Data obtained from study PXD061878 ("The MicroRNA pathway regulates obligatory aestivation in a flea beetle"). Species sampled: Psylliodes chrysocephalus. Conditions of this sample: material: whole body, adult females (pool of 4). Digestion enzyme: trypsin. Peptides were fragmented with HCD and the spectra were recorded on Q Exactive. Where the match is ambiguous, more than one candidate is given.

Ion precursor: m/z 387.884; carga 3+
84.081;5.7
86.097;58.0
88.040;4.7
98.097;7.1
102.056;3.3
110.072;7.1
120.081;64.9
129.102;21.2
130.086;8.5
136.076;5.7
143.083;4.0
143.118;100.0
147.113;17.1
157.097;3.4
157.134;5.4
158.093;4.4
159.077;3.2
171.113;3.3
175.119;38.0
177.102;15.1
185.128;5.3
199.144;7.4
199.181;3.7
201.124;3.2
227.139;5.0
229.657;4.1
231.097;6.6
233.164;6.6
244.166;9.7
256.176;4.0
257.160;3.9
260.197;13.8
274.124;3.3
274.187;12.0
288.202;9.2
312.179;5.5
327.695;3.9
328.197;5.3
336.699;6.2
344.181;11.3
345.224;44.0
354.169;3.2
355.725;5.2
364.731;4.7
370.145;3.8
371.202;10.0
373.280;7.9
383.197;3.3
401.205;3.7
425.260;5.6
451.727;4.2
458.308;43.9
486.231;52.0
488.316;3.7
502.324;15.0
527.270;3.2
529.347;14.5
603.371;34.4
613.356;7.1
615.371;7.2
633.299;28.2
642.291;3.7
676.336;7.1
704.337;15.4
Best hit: RVN[+0.9840]DFALAVR
Certainty: fairly confident
Not ruled out: none close
Protein: Cytochrome c oxidase subunit 5A, mitochondrial (PSYICH_LOCUS12015, A0A9P0GJI6)
Taxon: Psylliodes chrysocephalus
Precursor neutral mass: 1160.630 Da
Stretches of unproven order: R1-V2
Annotated peaks: 143.118: int(AV-CO), 120.081: b2-NH3^2+, 86.097: imm L/I, 486.231: b4, 345.224: y3, 458.308: y4, 175.119: y1, 633.299: b5, 704.337: b6, 177.102: b3-H2O^2+, 529.347: y5, 274.187: y2, 371.202: b3, 676.336: a6, 157.134: int(AL-CO), 328.197: y3-NH3, 185.128: int(AL), 88.040: imm D, 158.093: y1-NH3, 229.657: y4^2+, 256.176: b2, 257.160: y2-NH3, 171.113: int(AV)